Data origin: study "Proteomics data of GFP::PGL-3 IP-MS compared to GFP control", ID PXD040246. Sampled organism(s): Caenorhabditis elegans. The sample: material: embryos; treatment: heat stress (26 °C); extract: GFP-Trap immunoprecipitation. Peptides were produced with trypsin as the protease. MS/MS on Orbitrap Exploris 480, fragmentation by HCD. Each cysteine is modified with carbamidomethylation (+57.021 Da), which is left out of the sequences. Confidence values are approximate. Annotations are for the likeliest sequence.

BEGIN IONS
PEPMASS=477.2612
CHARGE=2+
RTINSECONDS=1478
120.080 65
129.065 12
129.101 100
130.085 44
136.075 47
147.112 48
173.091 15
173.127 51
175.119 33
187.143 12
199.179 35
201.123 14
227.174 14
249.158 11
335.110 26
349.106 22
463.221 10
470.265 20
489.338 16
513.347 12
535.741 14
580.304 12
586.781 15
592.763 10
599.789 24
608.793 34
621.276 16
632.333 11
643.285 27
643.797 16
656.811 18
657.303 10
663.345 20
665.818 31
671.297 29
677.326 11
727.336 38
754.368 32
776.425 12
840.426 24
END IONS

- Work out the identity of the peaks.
  * 147.112 = y1 +K
* 580.304 = y5
* 727.336 = y6 +M[+15.9949]
* 840.426 = y7 +L
* 227.174 = b2 +IL
* 129.101 = y1-H2O
* 130.085 = y1-NH3
* 663.345 = y6-CH4SO
* 776.425 = y7-CH4SO
* 199.179 = a2
* 120.080 = imm(F)

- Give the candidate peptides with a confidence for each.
  ILM[+15.9949]NATFK
Match probability: 0.98